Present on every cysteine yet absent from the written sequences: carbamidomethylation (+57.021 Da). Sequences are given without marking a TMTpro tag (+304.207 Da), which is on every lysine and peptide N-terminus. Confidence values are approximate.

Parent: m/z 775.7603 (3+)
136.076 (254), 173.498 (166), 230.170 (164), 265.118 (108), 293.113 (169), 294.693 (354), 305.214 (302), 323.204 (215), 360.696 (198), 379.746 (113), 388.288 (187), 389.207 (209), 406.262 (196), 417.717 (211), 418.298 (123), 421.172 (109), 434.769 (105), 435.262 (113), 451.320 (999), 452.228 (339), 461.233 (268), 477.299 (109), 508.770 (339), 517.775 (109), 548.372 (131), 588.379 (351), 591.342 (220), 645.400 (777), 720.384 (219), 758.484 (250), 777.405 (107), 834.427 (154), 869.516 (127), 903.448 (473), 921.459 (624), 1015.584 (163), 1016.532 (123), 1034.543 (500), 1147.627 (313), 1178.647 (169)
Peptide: TANEGGSLLYEQLGHK - 99%
Chemical formula: C90[13C]14H167N23[15N]4O32; Calculated mass: 2324.2622 Da; Intensity explained: 75%; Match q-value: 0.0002; Protein match: Sodium-coupled neutral amino acid symporter 2 (Slc38a2, Q9JHE5); Residues: 125-140; Taxon: Rattus norvegicus; Precursor neutral mass: 2324.259 Da; Order not shown by the fragments: E11-Q12
Assigned peaks: 451.320 = y1; 588.379 = y2; 294.693 = y2^2; 645.400 = y3; 323.204 = y3^2; 758.484 = y4; 379.746 = y4^2; 1015.584 = y6; 1178.647 = y7; 406.262 = b1; 477.299 = b2; 591.342 = b3; 720.384 = b4; 777.405 = b5; 834.427 = b6; 921.459 = b7; 1034.543 = b8; 1147.627 = b9; 869.516 = y5-17; 435.262 = y5-17^2; 903.448 = b7-18; 1016.532 = b8-18; 265.118 = int YE-28; 293.113 = int YE; 421.172 = int YEQ; 136.076 = immonium Y; 305.214 = intact tag

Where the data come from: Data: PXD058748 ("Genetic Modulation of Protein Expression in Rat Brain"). The sample is from Rattus norvegicus. Sample details: material: whole brain. enzyme=trypsin. Acquisition details: instrument Orbitrap Fusion, fragmentation HCD.